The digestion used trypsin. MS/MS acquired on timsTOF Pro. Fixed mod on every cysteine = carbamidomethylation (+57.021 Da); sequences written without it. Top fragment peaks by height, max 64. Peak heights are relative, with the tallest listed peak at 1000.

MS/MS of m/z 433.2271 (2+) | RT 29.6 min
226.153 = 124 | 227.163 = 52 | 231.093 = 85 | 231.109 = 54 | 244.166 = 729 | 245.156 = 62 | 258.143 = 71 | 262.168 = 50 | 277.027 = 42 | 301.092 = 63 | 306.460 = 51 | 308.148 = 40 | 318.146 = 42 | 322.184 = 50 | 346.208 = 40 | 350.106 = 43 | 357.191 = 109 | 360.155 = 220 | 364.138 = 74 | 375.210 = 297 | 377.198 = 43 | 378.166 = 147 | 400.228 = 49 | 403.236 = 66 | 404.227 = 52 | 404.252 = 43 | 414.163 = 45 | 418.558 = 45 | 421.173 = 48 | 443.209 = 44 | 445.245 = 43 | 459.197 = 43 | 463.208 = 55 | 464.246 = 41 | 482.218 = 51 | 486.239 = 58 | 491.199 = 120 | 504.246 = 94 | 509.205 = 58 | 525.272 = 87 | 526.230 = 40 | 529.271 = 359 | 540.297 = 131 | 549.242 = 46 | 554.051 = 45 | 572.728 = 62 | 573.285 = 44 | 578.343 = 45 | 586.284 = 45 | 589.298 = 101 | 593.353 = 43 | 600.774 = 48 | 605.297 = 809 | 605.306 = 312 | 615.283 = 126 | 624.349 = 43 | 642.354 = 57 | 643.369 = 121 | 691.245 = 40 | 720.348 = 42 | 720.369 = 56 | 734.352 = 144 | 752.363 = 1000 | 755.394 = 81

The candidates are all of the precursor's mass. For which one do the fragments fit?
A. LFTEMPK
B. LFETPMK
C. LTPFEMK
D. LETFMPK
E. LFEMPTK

A; LFTEMPK.

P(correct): 99%
Assigned peaks:
y2	244.166
internal-FTE-H2O	360.155
y3	375.210
internal-FTE	378.166
y4-H2O	486.239
y4	504.246
internal-FTEM	509.205
y5	605.297
y6-H2O	734.352
y6	752.363